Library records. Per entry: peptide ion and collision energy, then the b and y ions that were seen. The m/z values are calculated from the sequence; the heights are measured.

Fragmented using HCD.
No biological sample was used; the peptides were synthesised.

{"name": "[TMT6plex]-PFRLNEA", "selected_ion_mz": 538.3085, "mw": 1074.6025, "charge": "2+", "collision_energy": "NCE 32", "mz": [219.098, 333.140, 372.242, 429.263, 446.225, 474.291, 493.785, 602.326, 630.393, 749.394, 857.519], "intensity": [0.05, 0.07, 0.13, 0.33, 0.03, 0.22, 1.00, 0.04, 0.04, 0.06, 0.04], "assignment": ["y2", "y3", "b4^2+", "b5^2+", "y4", "b2", "b6^2+", "y5", "b3", "y6", "b5"]}

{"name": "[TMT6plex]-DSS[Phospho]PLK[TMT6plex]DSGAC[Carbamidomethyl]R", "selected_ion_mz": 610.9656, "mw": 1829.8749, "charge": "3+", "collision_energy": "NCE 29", "mz": [175.119, 345.197, 463.208, 511.766, 550.240, 568.308, 583.815, 599.228, 616.835, 641.328, 665.267, 684.844, 743.850, 748.874, 809.364, 828.889], "intensity": [0.06, 0.07, 0.01, 0.06, 0.17, 0.07, 0.06, 0.02, 1.00, 0.16, 0.03, 0.01, 0.03, 0.02, 0.01, 0.02], "assignment": ["y1", "b1", "y4", "y7^2+", "y5", "y8^2+", "b6^2+", "b3", "y9^2+", "b7^2+", "y6", "b8^2+", "y11^2+", "b10^2+", "b5", "b11^2+"]}

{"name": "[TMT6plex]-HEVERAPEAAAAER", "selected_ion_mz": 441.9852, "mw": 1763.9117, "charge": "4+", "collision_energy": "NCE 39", "mz": [175.119, 184.118, 223.622, 248.639, 294.166, 298.174, 304.162, 317.845, 350.196, 359.180, 362.695, 367.229, 375.199, 393.210, 407.706, 416.889, 440.746, 446.236, 476.264, 496.272, 517.273, 521.275, 524.790, 585.797, 588.310, 589.312, 595.340, 624.830, 635.331, 660.349, 695.867, 699.852, 717.353, 724.383, 814.405, 885.442], "intensity": [0.37, 0.07, 0.02, 0.07, 0.09, 0.02, 0.14, 0.09, 0.04, 0.01, 0.01, 0.27, 0.48, 0.09, 0.01, 0.02, 0.27, 0.66, 0.23, 0.15, 0.29, 0.03, 0.05, 0.09, 0.12, 1.00, 0.03, 0.33, 0.06, 0.09, 0.01, 0.02, 0.02, 0.02, 0.02, 0.01], "assignment": ["y1", "b1^2+", "y4^2+", "b2^2+", "b5^3+", "b3^2+", "y2", "b6^3+", "b7^3+", "y7^2+", "b4^2+", "b1", "y3", "b8^3+", "y8^2+", "b9^3+", "b5^2+", "y4", "b6^2+", "b2", "y5", "y10^2+", "b7^2+", "y11^2+", "y6", "b8^2+", "b3", "b9^2+", "y12^2+", "b10^2+", "b11^2+", "y13^2+", "y7", "b4", "y8", "y9"]}

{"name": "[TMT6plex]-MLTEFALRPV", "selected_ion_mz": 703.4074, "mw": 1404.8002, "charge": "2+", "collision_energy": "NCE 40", "mz": [215.139, 361.211, 371.240, 474.295, 555.361, 575.342, 596.341, 702.430, 704.385, 831.472, 851.453, 922.491, 932.520, 1035.575, 1045.604], "intensity": [0.92, 0.82, 0.10, 0.32, 0.07, 0.25, 0.69, 0.43, 1.00, 0.18, 0.65, 0.82, 0.26, 0.28, 0.36], "assignment": ["y2", "b1", "y3", "b2", "y5", "b3", "b8^2+", "y6", "b4", "y7", "b5", "b6", "y8", "b7", "y9"]}

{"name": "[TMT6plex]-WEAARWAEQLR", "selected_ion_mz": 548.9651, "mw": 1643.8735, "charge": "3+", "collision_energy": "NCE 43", "mz": [175.119, 288.203, 308.674, 416.262, 422.237, 479.764, 515.283, 545.292, 550.796, 615.317, 616.329, 679.346, 687.366, 802.421], "intensity": [1.00, 0.12, 0.01, 0.45, 0.19, 0.02, 0.12, 0.80, 0.33, 0.36, 0.96, 0.11, 0.19, 0.33], "assignment": ["y1", "y2", "y5^2+", "y3", "b5^2+", "y7^2+", "y8^2+", "b2", "b7^2+", "b8^2+", "b3", "b9^2+", "b4", "y6"]}